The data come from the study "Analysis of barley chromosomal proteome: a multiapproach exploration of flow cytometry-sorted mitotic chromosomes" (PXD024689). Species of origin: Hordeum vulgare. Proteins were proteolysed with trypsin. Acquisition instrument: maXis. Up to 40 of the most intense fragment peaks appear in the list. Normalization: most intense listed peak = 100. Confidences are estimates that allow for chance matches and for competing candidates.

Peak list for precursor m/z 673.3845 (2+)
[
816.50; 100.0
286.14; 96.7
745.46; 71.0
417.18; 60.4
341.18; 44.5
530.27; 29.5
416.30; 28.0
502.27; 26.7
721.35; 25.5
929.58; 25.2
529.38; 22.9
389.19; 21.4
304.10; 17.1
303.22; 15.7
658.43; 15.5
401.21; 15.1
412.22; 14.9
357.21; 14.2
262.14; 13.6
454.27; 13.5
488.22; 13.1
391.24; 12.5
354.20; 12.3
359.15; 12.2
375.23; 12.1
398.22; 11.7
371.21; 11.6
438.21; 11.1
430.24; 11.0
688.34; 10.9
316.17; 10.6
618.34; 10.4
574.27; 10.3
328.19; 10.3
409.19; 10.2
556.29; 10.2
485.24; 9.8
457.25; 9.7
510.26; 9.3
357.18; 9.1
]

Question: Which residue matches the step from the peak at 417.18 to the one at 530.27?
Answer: The separation is 113.09, consistent with leucine or isoleucine (L/I) at residue mass 113.08.

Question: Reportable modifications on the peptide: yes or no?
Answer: No reportable modification.

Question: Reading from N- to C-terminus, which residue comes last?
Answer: Arginine, written R.

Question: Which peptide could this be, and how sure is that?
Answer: LGDMLASEILKR [0.99]

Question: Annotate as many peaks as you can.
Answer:
816.50 → y7
286.14 → b3
745.46 → y6
417.18 → b4
530.27 → b5
416.30 → y3
502.27 → a5
929.58 → y8
529.38 → y4
389.19 → a4
304.10 → int GDM
303.22 → y2
658.43 → y5
688.34 → b7
316.17 → int MLA

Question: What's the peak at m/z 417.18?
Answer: The peak at m/z 417.18 comes from b4, that is, the first 4 residues (LGDM), charge 1+.

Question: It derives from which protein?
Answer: C3H1-type domain-containing protein (LOC123401393, A0A8I6Y9F9), residues 239 to 250.